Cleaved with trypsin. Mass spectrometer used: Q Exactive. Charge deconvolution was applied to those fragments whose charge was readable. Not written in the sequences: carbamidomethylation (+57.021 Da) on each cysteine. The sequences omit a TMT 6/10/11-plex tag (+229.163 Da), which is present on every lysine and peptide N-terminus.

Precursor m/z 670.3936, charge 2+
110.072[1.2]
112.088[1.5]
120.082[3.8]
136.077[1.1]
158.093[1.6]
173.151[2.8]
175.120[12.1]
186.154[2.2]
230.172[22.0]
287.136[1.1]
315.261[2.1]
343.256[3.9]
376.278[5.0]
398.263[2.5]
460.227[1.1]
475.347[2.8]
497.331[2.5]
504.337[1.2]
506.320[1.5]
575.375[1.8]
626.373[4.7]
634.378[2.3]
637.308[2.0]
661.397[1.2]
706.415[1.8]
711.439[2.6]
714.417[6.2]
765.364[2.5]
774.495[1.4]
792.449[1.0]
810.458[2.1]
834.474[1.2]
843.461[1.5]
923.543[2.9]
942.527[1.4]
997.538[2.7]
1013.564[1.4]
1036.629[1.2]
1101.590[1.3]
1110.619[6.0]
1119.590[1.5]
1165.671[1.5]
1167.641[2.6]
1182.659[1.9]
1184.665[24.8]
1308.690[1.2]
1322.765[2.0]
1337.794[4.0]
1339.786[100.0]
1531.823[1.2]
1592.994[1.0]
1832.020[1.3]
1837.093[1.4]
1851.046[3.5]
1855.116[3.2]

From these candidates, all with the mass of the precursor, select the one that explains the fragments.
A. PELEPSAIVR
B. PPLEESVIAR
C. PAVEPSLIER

C; PAVEPSLIER. How many b and y ions match? 3 for A, 3 for B and 12 for C.

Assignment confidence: near certain, 99%
Peaks accounted for: {"Imm-R-17": 112.088, "y1-17": 158.093, "y1": 175.120, "whole tag": 230.172, "y2-17": 287.136, "b2": 398.263, "b3": 497.331, "b4": 626.373, "y6": 714.417, "b6-18": 792.449, "b6": 810.458, "y7": 843.461, "b7": 923.543, "y8": 942.527, "y9": 1013.564, "b8": 1036.629, "b9": 1165.671, "prec": 1339.786}